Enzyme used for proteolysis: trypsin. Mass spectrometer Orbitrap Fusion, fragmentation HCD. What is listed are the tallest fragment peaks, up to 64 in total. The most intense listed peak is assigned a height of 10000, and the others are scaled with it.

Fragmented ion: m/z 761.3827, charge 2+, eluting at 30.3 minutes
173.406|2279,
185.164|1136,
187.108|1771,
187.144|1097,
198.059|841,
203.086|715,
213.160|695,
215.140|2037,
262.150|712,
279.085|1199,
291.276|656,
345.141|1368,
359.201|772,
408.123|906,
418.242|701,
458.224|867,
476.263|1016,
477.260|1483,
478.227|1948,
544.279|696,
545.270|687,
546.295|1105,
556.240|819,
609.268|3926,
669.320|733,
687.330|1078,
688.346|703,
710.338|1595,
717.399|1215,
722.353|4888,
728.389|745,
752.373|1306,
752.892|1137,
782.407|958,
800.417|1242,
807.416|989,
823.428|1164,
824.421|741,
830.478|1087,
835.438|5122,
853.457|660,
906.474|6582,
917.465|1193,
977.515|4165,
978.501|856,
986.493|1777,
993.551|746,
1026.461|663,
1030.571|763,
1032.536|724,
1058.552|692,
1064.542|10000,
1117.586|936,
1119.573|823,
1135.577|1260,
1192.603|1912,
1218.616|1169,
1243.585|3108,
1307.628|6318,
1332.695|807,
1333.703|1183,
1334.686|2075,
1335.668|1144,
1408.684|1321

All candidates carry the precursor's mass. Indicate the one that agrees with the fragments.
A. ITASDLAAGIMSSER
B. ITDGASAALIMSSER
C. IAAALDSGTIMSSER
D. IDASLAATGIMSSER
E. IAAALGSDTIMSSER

The answer is ITDGASAALIMSSER, option B. b and y ions matched to peaks: 8 for A, 16 for B, 7 for C, 7 for D and 7 for E.

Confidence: confident, 99%
Fragment assignments: {"1064.542": "y10", "906.474": "y8", "1307.628": "y13", "835.438": "y7", "722.353": "y6", "977.515": "y9", "609.268": "y5", "215.140": "b2", "478.227": "y4", "1192.603": "y12", "345.141": "int. TDGA", "1408.684": "y14", "752.373": "parent-H2O 2+", "1135.577": "y11", "800.417": "b9", "1218.616": "b13", "187.144": "a2", "687.330": "b8", "782.407": "b9-H2O", "458.224": "b5", "669.320": "b8-H2O"}